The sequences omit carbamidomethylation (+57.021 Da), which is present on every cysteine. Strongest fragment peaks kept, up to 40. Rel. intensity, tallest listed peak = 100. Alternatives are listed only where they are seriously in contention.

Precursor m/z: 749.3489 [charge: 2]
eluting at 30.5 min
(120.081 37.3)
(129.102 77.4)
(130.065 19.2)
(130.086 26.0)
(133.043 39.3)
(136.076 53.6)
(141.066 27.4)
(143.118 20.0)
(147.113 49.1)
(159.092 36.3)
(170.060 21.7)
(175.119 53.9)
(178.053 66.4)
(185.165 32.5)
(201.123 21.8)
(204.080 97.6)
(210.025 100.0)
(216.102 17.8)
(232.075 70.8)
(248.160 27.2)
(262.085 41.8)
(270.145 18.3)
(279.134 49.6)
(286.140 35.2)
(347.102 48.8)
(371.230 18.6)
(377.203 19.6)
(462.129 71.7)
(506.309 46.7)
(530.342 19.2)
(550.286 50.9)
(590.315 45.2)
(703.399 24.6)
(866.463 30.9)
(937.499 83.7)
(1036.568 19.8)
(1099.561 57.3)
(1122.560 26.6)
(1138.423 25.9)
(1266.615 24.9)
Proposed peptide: CADDVAYINVETK
Confidence: 99%
PTMs: only the fixed ones | Chemical formula: C63H100N16O24S | Calculated monoisotopic mass: 1496.6817 Da | Explained intensity: 51% | Cleavages seen: 10 of 12 | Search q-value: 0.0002 | Protein match: GSK3B-interacting protein (GSKIP, Q9P0R6) | Species: Homo sapiens | Order taken from the database: C1-A2, N9-V10
What each peak is: y1 = 147.113, y2 = 248.160, y3 = 377.203, y5 = 590.315, y6 = 703.399, y7 = 866.463, y8 = 937.499, y9 = 1036.568, y11 = 1266.615, b2 = 232.075, b3 = 347.102, b4 = 462.129, y1-H2O = 129.102, y1-NH3 = 130.086, a1 = 133.043, a2 = 204.080, internal DVA = 286.140, Imm-Y = 136.076

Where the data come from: Material from Homo sapiens was analysed. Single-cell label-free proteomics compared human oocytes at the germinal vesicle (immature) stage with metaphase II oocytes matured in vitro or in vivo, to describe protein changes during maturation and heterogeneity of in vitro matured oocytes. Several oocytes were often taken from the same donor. Recorded for this sample: material: oocyte (single cell); time: metaphase II; treatment: in vivo maturation. The digest was prepared with trypsin. Precursors were fragmented using HCD; instrument: Q Exactive HF.